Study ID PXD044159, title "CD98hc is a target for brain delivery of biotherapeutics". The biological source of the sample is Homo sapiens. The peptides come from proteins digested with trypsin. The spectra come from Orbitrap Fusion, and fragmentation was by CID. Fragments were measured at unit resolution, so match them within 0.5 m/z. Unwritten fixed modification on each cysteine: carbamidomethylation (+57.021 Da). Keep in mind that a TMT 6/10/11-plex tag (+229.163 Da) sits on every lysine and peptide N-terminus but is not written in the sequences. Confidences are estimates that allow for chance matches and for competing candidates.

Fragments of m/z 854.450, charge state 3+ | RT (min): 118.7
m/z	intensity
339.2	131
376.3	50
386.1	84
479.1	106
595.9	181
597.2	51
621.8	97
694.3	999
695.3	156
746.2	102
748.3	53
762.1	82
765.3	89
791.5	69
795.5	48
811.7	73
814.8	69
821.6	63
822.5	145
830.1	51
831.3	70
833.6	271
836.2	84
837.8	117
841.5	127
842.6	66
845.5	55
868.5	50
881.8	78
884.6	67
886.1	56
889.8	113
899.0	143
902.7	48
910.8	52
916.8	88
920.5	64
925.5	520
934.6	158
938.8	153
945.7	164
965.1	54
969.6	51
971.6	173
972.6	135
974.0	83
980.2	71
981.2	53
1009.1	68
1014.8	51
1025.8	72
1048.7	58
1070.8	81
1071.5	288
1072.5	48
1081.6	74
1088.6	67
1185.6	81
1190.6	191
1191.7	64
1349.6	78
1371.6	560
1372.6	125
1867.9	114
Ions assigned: 386.1: y3, 597.2: y5, 694.3: y6, 765.3: y7, 1190.6: y11, 595.9: y11++, 746.2: y14++, 795.5: y15++, 841.5: b5, 1071.5: b7, 1185.6: b8, 621.8: b9++, 1371.6: b10, 791.5: b12++, 899.0: b14++, 1867.9: b15, 934.6: b15++, 1088.6: b18++, 748.3: y7-NH3, 1009.1: y18-H2O++, 889.8: b14-H2O++, 925.5: b15-H2O++, 974.0: b16-H2O++, 695.3: y6 iso1, 842.6: b5 iso1, 1072.5: b7 iso1, 1191.7: y11 iso1, 1372.6: b10 iso1
Possible identities:
- PTVQWMVNGEPLQSAPPNPNR | high, 90%
Chemical formula: C110[13C]4H178N31[15N]O33S
Explained intensity: 60%
Backbone bonds with an ion: 11 of 20
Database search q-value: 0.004
Source protein: Neurofascin (NFASC, O94856)
Position in protein: 366-386
Protein's organism: Homo sapiens
Residues the ladder does not order: P1-W5, P11-L12, Q13-S14, P17-N18, P19-R21